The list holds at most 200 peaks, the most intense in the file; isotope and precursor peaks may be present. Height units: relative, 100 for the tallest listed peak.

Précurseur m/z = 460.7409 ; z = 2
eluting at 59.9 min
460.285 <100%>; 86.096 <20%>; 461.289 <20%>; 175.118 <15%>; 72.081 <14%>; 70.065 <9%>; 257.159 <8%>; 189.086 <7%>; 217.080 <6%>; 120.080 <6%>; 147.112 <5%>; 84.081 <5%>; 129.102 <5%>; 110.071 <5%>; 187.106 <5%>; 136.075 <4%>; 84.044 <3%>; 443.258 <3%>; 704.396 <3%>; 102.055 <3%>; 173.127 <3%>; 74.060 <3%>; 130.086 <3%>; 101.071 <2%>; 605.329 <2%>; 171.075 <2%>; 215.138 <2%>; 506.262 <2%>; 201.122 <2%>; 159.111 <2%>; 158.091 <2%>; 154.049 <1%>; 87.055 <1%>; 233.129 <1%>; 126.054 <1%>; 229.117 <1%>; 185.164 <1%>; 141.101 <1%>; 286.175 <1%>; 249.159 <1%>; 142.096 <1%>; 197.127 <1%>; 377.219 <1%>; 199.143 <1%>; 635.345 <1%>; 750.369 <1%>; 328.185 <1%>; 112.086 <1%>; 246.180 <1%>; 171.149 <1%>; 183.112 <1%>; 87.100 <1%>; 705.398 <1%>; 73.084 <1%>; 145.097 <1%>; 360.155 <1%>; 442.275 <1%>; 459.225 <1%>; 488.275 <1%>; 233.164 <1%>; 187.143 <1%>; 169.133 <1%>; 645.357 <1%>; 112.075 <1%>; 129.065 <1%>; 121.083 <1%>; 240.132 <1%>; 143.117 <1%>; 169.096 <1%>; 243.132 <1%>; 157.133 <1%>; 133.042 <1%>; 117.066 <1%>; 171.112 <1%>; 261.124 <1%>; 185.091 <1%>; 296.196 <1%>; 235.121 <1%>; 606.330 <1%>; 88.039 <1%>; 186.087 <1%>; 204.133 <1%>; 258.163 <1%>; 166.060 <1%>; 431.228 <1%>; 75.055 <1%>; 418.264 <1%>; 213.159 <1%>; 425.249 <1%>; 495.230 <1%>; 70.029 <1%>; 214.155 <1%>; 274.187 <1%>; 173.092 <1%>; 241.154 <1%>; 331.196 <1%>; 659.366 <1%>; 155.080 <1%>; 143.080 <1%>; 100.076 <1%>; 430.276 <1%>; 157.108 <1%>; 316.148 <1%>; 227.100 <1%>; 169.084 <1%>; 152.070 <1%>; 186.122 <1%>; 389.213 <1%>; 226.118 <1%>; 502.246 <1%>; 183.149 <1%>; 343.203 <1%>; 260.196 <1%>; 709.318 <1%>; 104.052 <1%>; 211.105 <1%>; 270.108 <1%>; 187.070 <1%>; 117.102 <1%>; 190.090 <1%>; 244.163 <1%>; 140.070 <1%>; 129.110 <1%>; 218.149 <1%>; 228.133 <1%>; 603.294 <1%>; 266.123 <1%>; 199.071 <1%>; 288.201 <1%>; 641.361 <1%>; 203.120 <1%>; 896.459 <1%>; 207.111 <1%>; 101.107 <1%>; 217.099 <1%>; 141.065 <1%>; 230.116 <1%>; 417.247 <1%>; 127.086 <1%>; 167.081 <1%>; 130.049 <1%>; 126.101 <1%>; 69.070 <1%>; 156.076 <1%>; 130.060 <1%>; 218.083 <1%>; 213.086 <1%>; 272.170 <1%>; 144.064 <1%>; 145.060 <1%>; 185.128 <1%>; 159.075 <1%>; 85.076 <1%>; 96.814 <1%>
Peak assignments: 72.081 -> immonium V | 73.084 -> immonium V iso1 | 84.044 -> immonium E-H2O | 84.081 -> immonium K-NH3 | 101.107 -> immonium K | 102.055 -> immonium E | 104.052 -> immonium M | 129.102 -> y1-H2O | 130.086 -> y1-NH3 | 147.112 -> y1 | 189.086 -> a2 | 190.090 -> a2 iso1 | 199.071 -> b2-H2O | 217.080 -> b2 | 218.083 -> b2 iso1 | 246.180 -> y2 | 316.148 -> b3 | 328.185 -> internal EVV | 360.155 -> internal VEM | 377.219 -> y3 | 459.225 -> internal VVEM | 506.262 -> y4 | 605.329 -> y5 | 606.330 -> y5 iso1 | 704.396 -> y6 | 705.398 -> y6 iso1
Best match: SEVVEMVK [almost certain]
Mods: none
Formula: C39H69N9O14S
Mass error: -1.3 ppm
Share of listed intensity explained: 20%
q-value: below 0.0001
Protein's organism: Mus musculus
Order not fixed by the main ion series: S1-E2

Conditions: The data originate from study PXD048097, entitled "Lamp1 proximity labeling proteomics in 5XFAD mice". Species of origin: Mus musculus. Sample details: treatment: proximity labeling with Lamp1 bait. Proteolytic enzyme: trypsin. The mass spectrometer used was Q Exactive, with HCD as the fragmentation method.